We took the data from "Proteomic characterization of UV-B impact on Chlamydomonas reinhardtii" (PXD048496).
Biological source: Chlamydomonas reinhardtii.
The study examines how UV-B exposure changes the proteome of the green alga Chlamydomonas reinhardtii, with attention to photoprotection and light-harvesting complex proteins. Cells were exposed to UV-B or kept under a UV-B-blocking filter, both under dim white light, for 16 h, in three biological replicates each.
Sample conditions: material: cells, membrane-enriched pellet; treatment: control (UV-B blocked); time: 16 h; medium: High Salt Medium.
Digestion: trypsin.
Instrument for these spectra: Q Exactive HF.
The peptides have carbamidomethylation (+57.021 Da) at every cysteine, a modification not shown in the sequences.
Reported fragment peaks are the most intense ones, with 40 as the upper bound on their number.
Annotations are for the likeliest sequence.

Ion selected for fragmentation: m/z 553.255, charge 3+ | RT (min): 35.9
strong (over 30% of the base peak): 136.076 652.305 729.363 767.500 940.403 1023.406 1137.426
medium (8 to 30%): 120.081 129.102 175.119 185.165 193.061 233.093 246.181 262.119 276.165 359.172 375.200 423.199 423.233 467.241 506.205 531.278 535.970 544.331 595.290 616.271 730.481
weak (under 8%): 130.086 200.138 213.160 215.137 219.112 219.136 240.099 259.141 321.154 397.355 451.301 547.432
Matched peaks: y1 = 175.119; y2 = 276.165; y3 = 423.233; y5 = 595.290; y6 = 652.305; y8 = 940.403; b2 = 213.160; y2-NH3 = 259.141; a2 = 185.165; internal PNF = 359.172; internal PNFM[Oxidation] = 506.205; F immonium = 120.081
Best candidate: VIPNFM[Oxidation]CQGGDFTR
Confidence in the match: secure, 99%
PTMs: oxidation on M6 | Elemental formula: C71H108N20O22S2 | Calculated mass: 1656.7388 Da | Share of listed intensity explained: 39% | Bonds covered: 7 of 13 | Observed mass: 1656.743 Da | Order not fixed by the main ion series: V1-I2, P3-M6, C7-Q8, G10-D11